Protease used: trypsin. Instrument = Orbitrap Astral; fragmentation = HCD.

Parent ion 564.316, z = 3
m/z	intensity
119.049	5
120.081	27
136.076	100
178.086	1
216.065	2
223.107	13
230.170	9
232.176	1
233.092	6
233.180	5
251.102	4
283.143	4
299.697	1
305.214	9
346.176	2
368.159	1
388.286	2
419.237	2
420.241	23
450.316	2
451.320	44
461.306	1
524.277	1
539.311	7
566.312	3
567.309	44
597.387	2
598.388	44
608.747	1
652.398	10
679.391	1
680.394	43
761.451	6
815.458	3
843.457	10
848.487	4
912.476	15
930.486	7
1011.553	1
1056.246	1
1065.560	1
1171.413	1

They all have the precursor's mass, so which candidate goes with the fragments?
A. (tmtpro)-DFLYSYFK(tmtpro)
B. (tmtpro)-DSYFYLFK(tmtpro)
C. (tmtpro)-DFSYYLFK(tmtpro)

Chosen: A ((tmtpro)-DFLYSYFK(tmtpro)). For the b and y ions, the match counts are 11 for A, 4 for B and 5 for C.

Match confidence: very high
Peak labels: 120.081 -> imm. F, 136.076 -> imm. Y, 223.107 -> internal-YS-CO, 233.092 -> internal-YS-H2O, 251.102 -> internal-YS, 299.697 -> y2++, 305.214 -> tag ion, 420.241 -> b1, 451.320 -> y1, 539.311 -> a2, 567.309 -> b2, 598.388 -> y2, 652.398 -> a3, 680.394 -> b3, 761.451 -> y3, 815.458 -> a4, 843.457 -> b4, 848.487 -> y4, 912.476 -> b5-H2O, 930.486 -> b5, 1011.553 -> y5